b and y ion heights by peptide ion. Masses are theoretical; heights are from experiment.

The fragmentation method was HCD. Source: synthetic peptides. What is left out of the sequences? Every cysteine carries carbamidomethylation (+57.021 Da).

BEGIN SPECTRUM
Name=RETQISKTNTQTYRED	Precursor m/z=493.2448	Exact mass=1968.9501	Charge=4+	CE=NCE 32
Peak m/z, RA, ion
683.299, 999, y5
515.257, 846, b4
582.252, 531, y4
387.199, 283, b3
529.783, 250, b9 2+
628.341, 229, b5
580.307, 205, b10 2+
419.188, 156, y3
134.045, 140, y1
286.151, 128, b2
671.815, 111, y11 2+
715.373, 109, b6
811.358, 96, y6
644.336, 55, b11 2+
258.132, 53, b4 2+
END SPECTRUM

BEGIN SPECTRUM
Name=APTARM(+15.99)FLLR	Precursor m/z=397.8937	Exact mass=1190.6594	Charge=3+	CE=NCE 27
Peak m/z, RA, ion
512.292, 999, y8 2+
560.818, 406, y9 2+
461.768, 197, y7 2+
175.119, 75, y1
169.097, 69, b2
288.203, 44, y2
401.287, 29, y3
548.355, 29, y4
426.250, 28, y6 2+
695.391, 9, y5
791.387, 3, b7
270.145, 3, b3
348.199, 3, y5 2+
322.663, 2, b6 2+
END SPECTRUM

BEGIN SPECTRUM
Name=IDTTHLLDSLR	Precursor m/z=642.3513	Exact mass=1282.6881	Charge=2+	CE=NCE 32
Peak m/z, RA, ion
716.430, 999, y6
603.346, 991, y5
477.772, 868, y8 2+
585.809, 793, y10 2+
427.248, 783, y7 2+
375.235, 748, y3
528.296, 728, y9 2+
909.468, 694, b8
END SPECTRUM

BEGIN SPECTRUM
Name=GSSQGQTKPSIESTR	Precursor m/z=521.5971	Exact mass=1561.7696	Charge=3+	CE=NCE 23
Peak m/z, RA, ion
602.320, 999, y11 2+
709.865, 365, y13 2+
666.349, 292, y12 2+
395.209, 223, y7 2+
789.410, 200, y7
145.061, 149, b2
492.241, 127, y4
459.256, 94, y8 2+
360.151, 89, b4
387.691, 67, b8 2+
END SPECTRUM

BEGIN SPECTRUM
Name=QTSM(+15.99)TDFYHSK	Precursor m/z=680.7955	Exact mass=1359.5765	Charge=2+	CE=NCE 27
Peak m/z, RA, ion
1131.478, 999, y9
234.145, 869, y2
897.410, 864, y7
796.362, 812, y6
230.114, 808, b2
371.204, 605, y3
566.242, 462, y9 2+
534.267, 423, y4
616.766, 273, y10 2+
1044.446, 222, y8
1232.525, 216, y10
607.743, 196, b10 2+
522.726, 192, y8 2+
147.113, 175, y1
1127.446, 157, b9
END SPECTRUM

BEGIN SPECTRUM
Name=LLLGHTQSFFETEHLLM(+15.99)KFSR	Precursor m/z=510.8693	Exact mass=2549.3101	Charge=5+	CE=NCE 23
Peak m/z, RA, ion
227.175, 999, b2
777.393, 700, y12 2+
703.858, 619, y11 2+
639.337, 571, y10 2+
518.598, 369, y12 3+
524.292, 192, y8 2+
737.693, 165, y18 3+
588.813, 146, y9 2+
596.631, 136, y14 3+
894.443, 126, y14 2+
426.561, 126, y10 3+
409.219, 116, y3
673.000, 112, y16 3+
567.620, 99, y13 3+
469.575, 69, y11 3+
775.388, 63, y19 3+
850.927, 48, y13 2+
718.686, 42, y17 3+
455.763, 35, y7 2+
637.332, 34, b11 2+
820.907, 34, b14 2+
340.259, 32, b3
499.277, 26, b9 2+
635.388, 26, b6
349.864, 25, y8 3+
262.151, 23, y2
877.449, 22, b15 2+
1008.996, 22, y16 2+
534.340, 21, b5
END SPECTRUM

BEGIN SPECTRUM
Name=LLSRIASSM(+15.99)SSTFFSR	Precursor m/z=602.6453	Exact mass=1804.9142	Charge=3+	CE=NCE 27
Peak m/z, RA, ion
790.380, 999, y14 2+
831.400, 663, y7
657.336, 589, y5
556.288, 448, y4
744.367, 315, y6
227.175, 289, b2
654.430, 267, b6
409.219, 245, y3
828.494, 244, b8
846.922, 209, y15 2+
741.462, 185, b7
175.119, 152, y1
531.784, 87, b10 2+
488.268, 75, b9 2+
489.721, 70, y8 2+
583.393, 69, b5
262.151, 65, y2
975.529, 63, b9
414.751, 54, b8 2+
533.237, 52, y9 2+
470.309, 52, b4
978.435, 45, y8
1062.561, 41, b10
576.753, 37, y10 2+
1250.641, 32, b12
278.648, 29, y4 2+
327.719, 28, b6 2+
329.171, 28, y5 2+
END SPECTRUM

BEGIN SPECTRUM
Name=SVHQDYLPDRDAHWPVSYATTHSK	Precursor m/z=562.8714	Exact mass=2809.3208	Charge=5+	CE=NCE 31
Peak m/z, RA, ion
767.855, 999, b13 2+
545.780, 679, y10 2+
573.299, 572, y5
894.432, 507, y8
644.336, 457, y6
472.251, 373, y4
512.239, 367, b13 3+
606.617, 315, b15 3+
371.204, 311, y3
574.266, 294, b14 3+
699.326, 274, b12 2+
567.252, 241, b5
324.167, 230, b3
639.639, 208, b16 3+
147.113, 191, y1
807.400, 186, y7
668.650, 175, b17 3+
860.895, 167, b14 2+
234.145, 157, y2
497.254, 154, y9 2+
730.315, 152, b6
364.189, 148, y10 3+
452.225, 145, b4
638.820, 143, y11 2+
843.400, 124, b7
663.807, 120, b11 2+
656.650, 120, y17 3+
187.108, 115, b2
1090.553, 105, y10
287.153, 104, y5 2+
707.349, 92, y12 2+
447.719, 88, y8 2+
322.672, 81, y6 2+
993.500, 80, y9
186.106, 77, y3 2+
236.629, 73, y4 2+
1397.644, 64, b12
404.203, 50, y7 2+
END SPECTRUM

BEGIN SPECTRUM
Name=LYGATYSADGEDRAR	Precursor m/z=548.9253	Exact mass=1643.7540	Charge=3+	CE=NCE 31
Peak m/z, RA, ion
684.811, 999, y13 2+
766.342, 255, y14 2+
620.781, 149, y11 2+
352.178, 104, y6 2+
175.119, 104, y1
656.300, 81, y12 2+
277.155, 60, b2
570.257, 59, y10 2+
334.176, 55, b3
506.261, 54, b5
405.213, 54, b4
402.257, 42, y3
703.348, 41, y6
488.726, 32, y9 2+
700.310, 22, b13 2+
445.210, 18, y8 2+
669.324, 14, b6
409.691, 10, y7 2+
END SPECTRUM

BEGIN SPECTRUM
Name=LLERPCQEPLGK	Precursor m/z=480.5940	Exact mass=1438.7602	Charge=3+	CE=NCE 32
Peak m/z, RA, ion
607.303, 999, y10 2+
663.845, 851, y11 2+
204.134, 447, y2
414.271, 414, y4
147.113, 303, y1
542.782, 138, y9 2+
227.175, 117, b2
1123.556, 101, b9
928.456, 91, y8
464.731, 52, y8 2+
317.218, 51, y3
562.282, 38, b9 2+
449.234, 36, b7 2+
831.403, 30, y7
END SPECTRUM

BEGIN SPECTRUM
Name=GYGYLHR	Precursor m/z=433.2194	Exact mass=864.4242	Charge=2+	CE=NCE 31
Peak m/z, RA, ion
645.347, 999, y5
425.262, 303, y3
175.119, 222, y1
312.178, 190, y2
221.092, 176, b2
323.177, 168, y5 2+
588.325, 150, y4
404.709, 117, y6 2+
278.114, 103, b3
294.666, 61, y4 2+
691.320, 12, b6
808.410, 11, y6
END SPECTRUM

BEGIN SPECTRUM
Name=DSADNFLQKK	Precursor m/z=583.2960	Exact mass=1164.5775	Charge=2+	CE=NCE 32
Peak m/z, RA, ion
147.113, 999, y1
482.267, 409, y8 2+
525.783, 401, y9 2+
203.066, 399, b2
892.489, 364, y7
963.526, 325, y8
275.208, 300, y2
777.462, 271, y6
516.350, 266, y4
446.748, 248, y7 2+
389.235, 168, y6 2+
403.266, 164, y3
274.103, 104, b3
END SPECTRUM

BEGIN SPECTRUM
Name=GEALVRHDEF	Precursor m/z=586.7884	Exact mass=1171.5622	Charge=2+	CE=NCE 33
Peak m/z, RA, ion
187.071, 999, b2
802.384, 930, y6
258.108, 850, b3
504.249, 695, b9 2+
986.505, 619, y8
703.316, 519, y5
915.468, 478, y7
439.728, 424, b8 2+
493.756, 352, y8 2+
626.362, 307, b6
878.448, 269, b8
371.193, 241, b4
166.086, 226, y1
458.238, 202, y7 2+
547.215, 159, y4
763.421, 133, b7
558.278, 91, y9 2+
1007.490, 58, b9
401.696, 51, y6 2+
470.261, 46, b5
382.214, 41, b7 2+
END SPECTRUM

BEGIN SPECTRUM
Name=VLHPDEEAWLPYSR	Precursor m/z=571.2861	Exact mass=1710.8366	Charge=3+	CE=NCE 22
Peak m/z, RA, ion
522.267, 999, y4
1077.500, 316, b9
261.637, 268, y4 2+
891.421, 253, b8
539.254, 218, b9 2+
635.351, 150, y5
595.796, 85, b10 2+
318.179, 74, y5 2+
1190.584, 73, b10
821.430, 57, y6
820.384, 51, b7
446.214, 33, b8 2+
425.214, 26, y3
411.219, 25, y6 2+
410.695, 21, b7 2+
562.298, 21, b5
350.219, 16, b3
691.341, 6, b6
644.322, 5, b11 2+
213.160, 5, b2
END SPECTRUM